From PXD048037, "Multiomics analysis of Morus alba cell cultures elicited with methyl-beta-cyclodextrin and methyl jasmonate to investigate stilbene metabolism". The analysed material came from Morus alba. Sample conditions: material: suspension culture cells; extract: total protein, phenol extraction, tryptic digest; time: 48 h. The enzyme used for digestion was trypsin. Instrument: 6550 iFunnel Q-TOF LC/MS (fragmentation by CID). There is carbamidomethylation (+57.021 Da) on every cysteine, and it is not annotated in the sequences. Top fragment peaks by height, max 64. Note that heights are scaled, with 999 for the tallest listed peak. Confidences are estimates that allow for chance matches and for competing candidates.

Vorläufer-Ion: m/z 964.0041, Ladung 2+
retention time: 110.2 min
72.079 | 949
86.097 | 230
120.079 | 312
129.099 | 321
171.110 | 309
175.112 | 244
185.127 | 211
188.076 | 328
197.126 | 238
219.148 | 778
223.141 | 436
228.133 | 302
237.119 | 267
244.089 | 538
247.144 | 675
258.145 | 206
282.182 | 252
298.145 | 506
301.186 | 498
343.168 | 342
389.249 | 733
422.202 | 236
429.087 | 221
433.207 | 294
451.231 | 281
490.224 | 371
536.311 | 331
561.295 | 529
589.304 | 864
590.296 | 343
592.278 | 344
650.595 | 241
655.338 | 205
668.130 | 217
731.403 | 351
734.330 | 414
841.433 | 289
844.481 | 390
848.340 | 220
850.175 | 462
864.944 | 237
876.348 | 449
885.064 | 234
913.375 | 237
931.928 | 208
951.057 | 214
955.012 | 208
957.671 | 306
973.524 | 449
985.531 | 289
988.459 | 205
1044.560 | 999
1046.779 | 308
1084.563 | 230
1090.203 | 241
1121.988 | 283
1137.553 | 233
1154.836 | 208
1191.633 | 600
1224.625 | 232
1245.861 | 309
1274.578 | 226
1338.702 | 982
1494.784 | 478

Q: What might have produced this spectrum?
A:
1. FVADGVFFAELNEVLTR | 0.99

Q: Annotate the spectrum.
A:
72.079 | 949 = imm V
86.097 | 230 = imm L/I
120.079 | 312 = imm F
129.099 | 321 = unknown
171.110 | 309 = internal VA
175.112 | 244 = unknown
185.127 | 211 = unknown
188.076 | 328 = unknown
197.126 | 238 = unknown
219.148 | 778 = a2
223.141 | 436 = unknown
228.133 | 302 = internal LN
237.119 | 267 = unknown
244.089 | 538 = unknown
247.144 | 675 = b2
258.145 | 206 = unknown
282.182 | 252 = unknown
298.145 | 506 = unknown
301.186 | 498 = unknown
343.168 | 342 = unknown
389.249 | 733 = y3
422.202 | 236 = unknown
429.087 | 221 = unknown
433.207 | 294 = b4
451.231 | 281 = internal GVFF
490.224 | 371 = b5
536.311 | 331 = unknown
561.295 | 529 = unknown
589.304 | 864 = b6
590.296 | 343 = unknown
592.278 | 344 = unknown
650.595 | 241 = unknown
655.338 | 205 = unknown
668.130 | 217 = unknown
731.403 | 351 = y6
734.330 | 414 = unknown
841.433 | 289 = unknown
844.481 | 390 = y7
848.340 | 220 = unknown
850.175 | 462 = unknown
864.944 | 237 = unknown
876.348 | 449 = unknown
885.064 | 234 = unknown
913.375 | 237 = unknown
931.928 | 208 = unknown
951.057 | 214 = unknown
955.012 | 208 = prec-H2O^2
957.671 | 306 = unknown
973.524 | 449 = y8
985.531 | 289 = unknown
988.459 | 205 = unknown
1044.560 | 999 = y9
1046.779 | 308 = unknown
1084.563 | 230 = unknown
1090.203 | 241 = unknown
1121.988 | 283 = unknown
1137.553 | 233 = unknown
1154.836 | 208 = unknown
1191.633 | 600 = y10
1224.625 | 232 = unknown
1245.861 | 309 = unknown
1274.578 | 226 = unknown
1338.702 | 982 = y11
1494.784 | 478 = y13

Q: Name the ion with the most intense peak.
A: The peak at m/z 1044.560 is y9: the last 9 residues (AELNEVLTR), charge 1+.

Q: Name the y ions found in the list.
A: y3, y6, y7, y8, y9, y10, y11 and y13.

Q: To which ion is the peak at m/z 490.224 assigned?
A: Ion: b5. m/z: 490.224. Corresponds to the first 5 residues (FVADG), charge 1+.

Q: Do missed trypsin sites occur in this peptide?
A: Zero.